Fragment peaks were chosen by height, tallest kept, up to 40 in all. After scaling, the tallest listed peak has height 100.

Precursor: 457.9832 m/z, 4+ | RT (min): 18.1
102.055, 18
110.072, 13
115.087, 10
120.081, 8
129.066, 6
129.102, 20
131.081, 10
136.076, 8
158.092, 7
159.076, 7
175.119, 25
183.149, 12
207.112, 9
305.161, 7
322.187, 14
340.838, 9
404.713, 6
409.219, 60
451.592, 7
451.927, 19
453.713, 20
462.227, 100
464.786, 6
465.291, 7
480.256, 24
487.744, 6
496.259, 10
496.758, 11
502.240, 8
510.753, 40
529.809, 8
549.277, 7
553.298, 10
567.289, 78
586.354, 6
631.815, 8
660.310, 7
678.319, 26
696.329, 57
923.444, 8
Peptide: DKKHHYNPLESASFR [98%]
Precursor mass error: +1.1 ppm
Cleavages seen: 8 of 14
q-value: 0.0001
Taxon: Homo sapiens
Precursor neutral mass: 1827.904 Da
Peaks accounted for:
102.055: E immonium
110.072: H immonium
120.081: F immonium
131.081: internal SA-CO
136.076: Y immonium
158.092: y1-NH3
159.076: internal SA
175.119: y1
305.161: y2-NH3
322.187: y2
340.838: b8+++
409.219: y3
453.713: b7-NH3++
462.227: b7++
480.256: y4
502.240: b8-NH3++
510.753: b8++
549.277: y5-H2O
567.289: y5
631.815: b10++
678.319: y6-H2O
696.329: y6
923.444: b7

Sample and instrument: The sample derives from Homo sapiens. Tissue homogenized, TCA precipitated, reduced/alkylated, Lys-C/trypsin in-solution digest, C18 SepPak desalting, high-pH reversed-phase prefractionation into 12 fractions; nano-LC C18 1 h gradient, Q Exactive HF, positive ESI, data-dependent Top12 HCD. Digestion was done with trypsin. Fragmentation by HCD.